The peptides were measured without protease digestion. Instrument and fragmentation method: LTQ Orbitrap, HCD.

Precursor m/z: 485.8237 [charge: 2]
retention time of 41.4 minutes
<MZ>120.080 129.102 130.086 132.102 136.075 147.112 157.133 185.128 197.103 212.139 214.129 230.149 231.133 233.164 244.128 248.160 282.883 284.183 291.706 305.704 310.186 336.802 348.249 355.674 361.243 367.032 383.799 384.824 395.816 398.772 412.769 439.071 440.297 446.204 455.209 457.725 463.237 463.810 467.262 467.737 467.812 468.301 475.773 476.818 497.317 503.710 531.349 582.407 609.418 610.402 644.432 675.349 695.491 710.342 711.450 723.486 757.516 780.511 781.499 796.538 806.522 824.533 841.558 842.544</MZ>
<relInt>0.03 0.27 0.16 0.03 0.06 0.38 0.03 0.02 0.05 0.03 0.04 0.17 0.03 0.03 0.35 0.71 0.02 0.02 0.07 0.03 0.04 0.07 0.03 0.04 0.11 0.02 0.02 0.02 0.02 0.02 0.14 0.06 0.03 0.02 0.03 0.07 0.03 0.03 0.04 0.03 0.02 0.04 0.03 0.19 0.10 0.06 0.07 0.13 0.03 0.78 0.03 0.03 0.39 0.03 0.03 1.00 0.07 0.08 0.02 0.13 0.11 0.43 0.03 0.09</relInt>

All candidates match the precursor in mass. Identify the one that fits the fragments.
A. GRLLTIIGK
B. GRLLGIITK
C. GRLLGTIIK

B

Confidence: near certain
Interpreted peaks:
mz,ion
129.102,y1-H2O
130.086,y1-NH3
147.112,y1
197.103,b2-NH3
212.139,b4-NH3²⁺
214.129,b2
230.149,y2-H2O
231.133,y2-NH3
248.160,y2
305.704,b6²⁺
310.186,b3-NH3
361.243,y3
412.769,b8²⁺
440.297,b4
476.818,p-H2O²⁺
497.317,b5
531.349,y5
582.407,a6
610.402,b6
644.432,y6
695.491,a7
723.486,b7
757.516,y7
796.538,a8
806.522,b8-H2O
824.533,b8